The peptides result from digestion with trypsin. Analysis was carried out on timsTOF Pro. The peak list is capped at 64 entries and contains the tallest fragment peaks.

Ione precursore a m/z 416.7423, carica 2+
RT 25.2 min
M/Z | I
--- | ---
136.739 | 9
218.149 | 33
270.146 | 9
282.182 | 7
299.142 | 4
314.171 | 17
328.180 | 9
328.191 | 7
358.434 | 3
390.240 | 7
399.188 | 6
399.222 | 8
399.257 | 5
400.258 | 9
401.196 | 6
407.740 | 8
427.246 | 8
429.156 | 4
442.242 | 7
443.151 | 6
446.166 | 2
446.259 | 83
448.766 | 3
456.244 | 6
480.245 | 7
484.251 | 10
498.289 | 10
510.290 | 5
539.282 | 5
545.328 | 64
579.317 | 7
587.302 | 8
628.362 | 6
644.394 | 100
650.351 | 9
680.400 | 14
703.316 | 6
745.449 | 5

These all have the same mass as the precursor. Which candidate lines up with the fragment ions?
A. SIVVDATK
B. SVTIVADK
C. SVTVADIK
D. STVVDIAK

Candidate D.

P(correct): 0.99
Peak annotations: 218.149 (y2) | 446.259 (y4) | 545.328 (y5) | 644.394 (y6) | 745.449 (y7) | 270.146 (b3-H2O) | 407.740 (precursor-H2O(2+)) | 314.171 (VVD internal) | 399.222 (VDIA internal)